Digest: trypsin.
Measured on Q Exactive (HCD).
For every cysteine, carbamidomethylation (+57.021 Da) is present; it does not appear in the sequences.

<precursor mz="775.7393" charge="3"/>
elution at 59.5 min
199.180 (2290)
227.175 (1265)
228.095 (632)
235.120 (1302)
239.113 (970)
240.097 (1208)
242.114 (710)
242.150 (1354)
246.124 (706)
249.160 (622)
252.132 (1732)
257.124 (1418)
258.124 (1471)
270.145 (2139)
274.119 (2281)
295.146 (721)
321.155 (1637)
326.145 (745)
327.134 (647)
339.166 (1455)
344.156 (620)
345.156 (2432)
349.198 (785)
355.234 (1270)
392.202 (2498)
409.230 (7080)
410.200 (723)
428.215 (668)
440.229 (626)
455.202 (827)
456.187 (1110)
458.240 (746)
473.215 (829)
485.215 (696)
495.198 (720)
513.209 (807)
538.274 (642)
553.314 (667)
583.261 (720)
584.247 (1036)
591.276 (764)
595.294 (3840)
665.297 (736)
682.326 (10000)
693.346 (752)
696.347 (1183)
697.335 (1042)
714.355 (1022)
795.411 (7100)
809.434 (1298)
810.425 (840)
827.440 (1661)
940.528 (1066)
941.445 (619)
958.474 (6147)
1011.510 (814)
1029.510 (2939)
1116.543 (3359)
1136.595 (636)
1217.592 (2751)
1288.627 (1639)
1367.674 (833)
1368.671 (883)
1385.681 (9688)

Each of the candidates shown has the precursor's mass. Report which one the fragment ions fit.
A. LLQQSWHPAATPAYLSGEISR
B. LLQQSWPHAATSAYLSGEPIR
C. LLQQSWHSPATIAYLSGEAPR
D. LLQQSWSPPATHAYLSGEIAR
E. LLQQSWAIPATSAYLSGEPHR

(E)

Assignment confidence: 99%
Interpreted peaks:
a2: 199.180
b2: 227.175
int. PH: 235.120
int. LQ: 242.150
int. SW-CO: 246.124
int. PAT-H2O: 252.132
int. QQ: 257.124
int. WA: 258.124
int. PAT: 270.145
int. SW: 274.119
int. QQS-H2O: 326.145
int. QQS: 344.156
int. SWA: 345.156
b3: 355.234
y3-NH3: 392.202
y3: 409.230
int. PATSA: 428.215
int. SWAI: 458.240
int. QSWA: 473.215
y4: 538.274
int. PATSAY: 591.276
y5: 595.294
y6-NH3: 665.297
y6: 682.326
y13++: 693.346
y7: 795.411
b7-H2O: 809.434
b7: 827.440
b8: 940.528
y8-NH3: 941.445
y8: 958.474
y9-H2O: 1011.510
y9: 1029.510
y10: 1116.543
y11: 1217.592
y12: 1288.627
y13-H2O: 1367.674
y13-H2O isotope: 1368.671
y13: 1385.681